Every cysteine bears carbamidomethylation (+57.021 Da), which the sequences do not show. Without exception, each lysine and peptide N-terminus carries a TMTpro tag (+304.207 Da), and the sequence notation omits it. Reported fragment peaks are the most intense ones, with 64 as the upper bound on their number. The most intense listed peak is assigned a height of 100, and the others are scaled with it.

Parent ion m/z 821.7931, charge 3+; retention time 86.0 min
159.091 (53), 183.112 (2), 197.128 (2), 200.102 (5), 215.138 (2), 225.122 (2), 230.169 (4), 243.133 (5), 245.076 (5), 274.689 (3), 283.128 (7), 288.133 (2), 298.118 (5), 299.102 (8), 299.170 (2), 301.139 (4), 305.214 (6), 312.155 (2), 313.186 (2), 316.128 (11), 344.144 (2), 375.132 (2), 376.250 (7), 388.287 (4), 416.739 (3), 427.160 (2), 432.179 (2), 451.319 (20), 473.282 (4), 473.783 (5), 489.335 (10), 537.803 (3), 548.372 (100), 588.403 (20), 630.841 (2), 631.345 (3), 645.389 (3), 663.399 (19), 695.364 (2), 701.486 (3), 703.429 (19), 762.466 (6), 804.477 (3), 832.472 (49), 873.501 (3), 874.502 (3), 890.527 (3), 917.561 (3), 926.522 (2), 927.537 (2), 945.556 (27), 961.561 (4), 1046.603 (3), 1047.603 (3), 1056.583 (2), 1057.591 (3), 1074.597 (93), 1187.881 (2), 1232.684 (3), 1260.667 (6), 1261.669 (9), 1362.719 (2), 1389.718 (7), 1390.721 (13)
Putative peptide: ALVDELEWEIAQVDPK [near certain]
PTMs: only the fixed ones; Explained intensity: 86%; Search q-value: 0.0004; Protein: Protein canopy homolog 2 (CNPY2, Q9Y2B0); Protein positions: 33-48; Neutral mass: 2462.357 Da
Marked peaks: 159.09 -> imm(W) | 200.10 -> internal AQ | 215.14 -> internal EL-CO | 225.12 -> internal EL-H2O | 243.13 -> internal EL | 245.08 -> internal DE | 274.69 -> y2²⁺ | 288.13 -> internal EW-CO | 298.12 -> internal EW-H2O | 299.17 -> internal AQV | 305.21 -> intact tag | 312.16 -> internal VDP | 313.19 -> internal IAQ | 316.13 -> internal EW | 344.14 -> internal VDE | 376.25 -> b1 | 451.32 -> y1 | 489.34 -> b2 | 548.37 -> y2 | 588.40 -> b3 | 645.39 -> y3-H2O | 663.40 -> y3 | 703.43 -> b4 | 762.47 -> y4 | 804.48 -> a5 | 832.47 -> b5 | 873.50 -> y5-NH3 | 874.50 -> y5-NH3 isotope | 890.53 -> y5 | 917.56 -> a6 | 927.54 -> b6-H2O | 945.56 -> b6 | 961.56 -> y6 | 1046.60 -> a7 | 1047.60 -> a7 isotope | 1056.58 -> b7-H2O | 1074.60 -> b7 | 1232.68 -> a8 | 1260.67 -> b8 | 1261.67 -> b8 isotope | 1389.72 -> b9

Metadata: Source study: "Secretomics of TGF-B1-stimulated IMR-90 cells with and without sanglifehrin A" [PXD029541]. The sample was prepared from Homo sapiens. Recorded for this sample: strain: IMR-90; material: lung fibroblast culture supernatant (secretome); method: TMT multiplexed, Orbitrap Fusion Lumos; extract: tryptic peptides. Proteins were proteolysed with trypsin.